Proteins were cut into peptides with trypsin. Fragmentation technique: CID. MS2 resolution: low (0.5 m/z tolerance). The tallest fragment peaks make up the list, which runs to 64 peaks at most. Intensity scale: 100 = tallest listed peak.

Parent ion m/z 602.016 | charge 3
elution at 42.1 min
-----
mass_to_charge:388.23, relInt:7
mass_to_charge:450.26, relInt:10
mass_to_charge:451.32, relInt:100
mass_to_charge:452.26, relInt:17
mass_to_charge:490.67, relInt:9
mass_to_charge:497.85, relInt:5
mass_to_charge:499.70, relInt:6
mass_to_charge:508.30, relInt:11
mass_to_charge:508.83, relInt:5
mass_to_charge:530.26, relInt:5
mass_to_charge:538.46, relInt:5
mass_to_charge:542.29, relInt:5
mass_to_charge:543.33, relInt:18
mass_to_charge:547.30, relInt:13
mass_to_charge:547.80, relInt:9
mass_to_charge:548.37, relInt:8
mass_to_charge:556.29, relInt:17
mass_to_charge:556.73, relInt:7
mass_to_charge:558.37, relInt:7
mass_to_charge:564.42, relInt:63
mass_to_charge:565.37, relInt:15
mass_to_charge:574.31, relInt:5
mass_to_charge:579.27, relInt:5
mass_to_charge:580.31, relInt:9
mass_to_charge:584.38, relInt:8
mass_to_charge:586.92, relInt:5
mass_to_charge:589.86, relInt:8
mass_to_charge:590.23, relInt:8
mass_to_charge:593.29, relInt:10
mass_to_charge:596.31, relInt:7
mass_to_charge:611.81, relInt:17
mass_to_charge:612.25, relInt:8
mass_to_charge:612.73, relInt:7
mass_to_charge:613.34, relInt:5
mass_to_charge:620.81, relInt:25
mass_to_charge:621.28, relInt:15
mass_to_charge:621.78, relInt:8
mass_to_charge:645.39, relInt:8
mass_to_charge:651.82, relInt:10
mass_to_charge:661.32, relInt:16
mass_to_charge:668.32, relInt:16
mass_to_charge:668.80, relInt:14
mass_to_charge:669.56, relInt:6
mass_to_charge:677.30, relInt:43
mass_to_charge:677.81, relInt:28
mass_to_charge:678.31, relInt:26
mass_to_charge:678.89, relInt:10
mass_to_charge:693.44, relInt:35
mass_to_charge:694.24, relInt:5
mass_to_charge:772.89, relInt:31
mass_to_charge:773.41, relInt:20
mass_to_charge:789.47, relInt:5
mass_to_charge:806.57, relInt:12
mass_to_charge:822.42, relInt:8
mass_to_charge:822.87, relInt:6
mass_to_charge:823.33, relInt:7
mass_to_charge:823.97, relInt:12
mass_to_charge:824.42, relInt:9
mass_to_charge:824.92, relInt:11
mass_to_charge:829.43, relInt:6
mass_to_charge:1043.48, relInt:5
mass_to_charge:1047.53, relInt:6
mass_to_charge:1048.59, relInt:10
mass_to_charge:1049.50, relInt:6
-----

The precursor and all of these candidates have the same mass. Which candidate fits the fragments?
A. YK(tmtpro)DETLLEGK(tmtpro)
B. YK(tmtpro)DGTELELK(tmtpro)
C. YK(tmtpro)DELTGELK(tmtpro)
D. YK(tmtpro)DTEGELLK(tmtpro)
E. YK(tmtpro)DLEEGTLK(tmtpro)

Best fit: B
Matched b and y ions per candidate: 6 for A, 10 for B, 8 for C, 8 for D and 8 for E.

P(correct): 0.99
Interpreted peaks:
- y1, 451.32
- y2, 564.42
- b9++, 677.30
- y3, 693.44
- b8++, 620.81
- y1 isotope, 452.26
- b8-H2O++, 611.81
- b7++, 556.29
- y2 isotope, 565.37
- y4, 806.57
- b6++, 499.70
- y4-NH3, 789.47